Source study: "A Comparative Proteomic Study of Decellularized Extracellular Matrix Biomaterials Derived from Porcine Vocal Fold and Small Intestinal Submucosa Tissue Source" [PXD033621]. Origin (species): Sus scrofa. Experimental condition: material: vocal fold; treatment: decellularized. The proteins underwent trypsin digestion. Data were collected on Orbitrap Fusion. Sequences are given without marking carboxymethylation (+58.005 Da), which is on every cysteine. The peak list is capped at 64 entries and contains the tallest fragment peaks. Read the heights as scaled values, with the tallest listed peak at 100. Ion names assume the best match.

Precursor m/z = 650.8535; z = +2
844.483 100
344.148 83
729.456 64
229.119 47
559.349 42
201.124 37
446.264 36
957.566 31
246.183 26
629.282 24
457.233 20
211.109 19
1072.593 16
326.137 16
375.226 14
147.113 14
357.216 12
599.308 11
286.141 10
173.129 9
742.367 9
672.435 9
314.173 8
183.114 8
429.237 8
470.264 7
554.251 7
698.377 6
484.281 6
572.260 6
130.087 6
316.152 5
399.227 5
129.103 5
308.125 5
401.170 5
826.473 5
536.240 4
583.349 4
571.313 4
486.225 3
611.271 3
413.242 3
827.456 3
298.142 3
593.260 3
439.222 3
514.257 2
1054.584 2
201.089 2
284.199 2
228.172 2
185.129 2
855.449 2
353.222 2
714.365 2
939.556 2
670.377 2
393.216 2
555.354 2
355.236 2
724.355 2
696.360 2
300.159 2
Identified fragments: {"129.103": "y1-H2O", "130.087": "y1-NH3", "147.113": "y1", "201.124": "a2", "211.109": "b2-H2O", "229.119": "b2", "300.159": "int. IGE", "316.152": "a3", "326.137": "b3-H2O", "344.148": "b3", "429.237": "y4-NH3", "439.222": "b4-H2O", "446.264": "y4", "457.233": "b4", "714.365": "y6-NH3", "826.473": "y7-H2O", "827.456": "y7-NH3", "844.483": "y7", "855.449": "b7", "939.556": "y8-H2O", "957.566": "y8", "1054.584": "y9-H2O", "1072.593": "y9"}
Peptide: LDDIIERIGEK
Match confidence: 85%
Molecular formula: C56H97N15O20
Theoretical neutral mass: 1299.7034 Da
Cleavages seen: 5 of 10
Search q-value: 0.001